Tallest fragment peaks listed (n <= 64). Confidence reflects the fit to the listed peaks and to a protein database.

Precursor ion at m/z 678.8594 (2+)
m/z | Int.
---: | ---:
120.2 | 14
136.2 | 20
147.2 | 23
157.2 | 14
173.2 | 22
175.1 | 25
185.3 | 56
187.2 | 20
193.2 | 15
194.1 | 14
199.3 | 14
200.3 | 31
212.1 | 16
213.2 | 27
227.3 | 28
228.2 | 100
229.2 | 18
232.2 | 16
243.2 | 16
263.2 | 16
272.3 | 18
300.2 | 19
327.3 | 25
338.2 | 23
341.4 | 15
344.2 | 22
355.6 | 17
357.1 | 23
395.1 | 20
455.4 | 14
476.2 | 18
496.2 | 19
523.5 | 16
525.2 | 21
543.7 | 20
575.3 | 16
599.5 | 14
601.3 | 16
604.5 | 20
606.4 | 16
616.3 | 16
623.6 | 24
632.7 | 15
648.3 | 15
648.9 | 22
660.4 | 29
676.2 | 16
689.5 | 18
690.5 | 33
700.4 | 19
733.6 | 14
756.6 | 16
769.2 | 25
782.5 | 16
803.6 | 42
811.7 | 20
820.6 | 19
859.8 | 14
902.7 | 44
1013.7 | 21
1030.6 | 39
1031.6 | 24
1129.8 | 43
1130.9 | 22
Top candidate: VQVQVIDVDEGR [0.99]
Mods: none
Mass error: -0.2 ppm
Share of listed intensity explained: 38%
Backbone bonds with an ion: 9 of 11
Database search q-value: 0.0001
Protein: Small ribosomal subunit protein bS1 (DR_1983, Q9RSY6)
Residues: 347-358
Organism: Deinococcus radiodurans
Order not fixed by the main ion series: V1-Q2, D9-E10
Fragment annotation:
ion	m/z
y1	175.1
y2	232.2
y4	476.2
y5	575.3
y6	690.5
y7	803.6
y8	902.7
y9	1030.6
y10	1129.8
b2	228.2
b3	327.3
b4	455.4
b7	782.5
y1-H2O	157.2
y3-NH3	344.2
a2	200.3
y9 13C	1031.6
y10 13C	1130.9

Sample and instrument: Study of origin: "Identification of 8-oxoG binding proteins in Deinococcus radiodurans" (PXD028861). The biological material was derived from Deinococcus radiodurans R1 = ATCC 13939 = DSM 20539. Digest: trypsin. Peptides were fragmented with HCD. Fragment masses are of low resolution, good to about 0.5 m/z.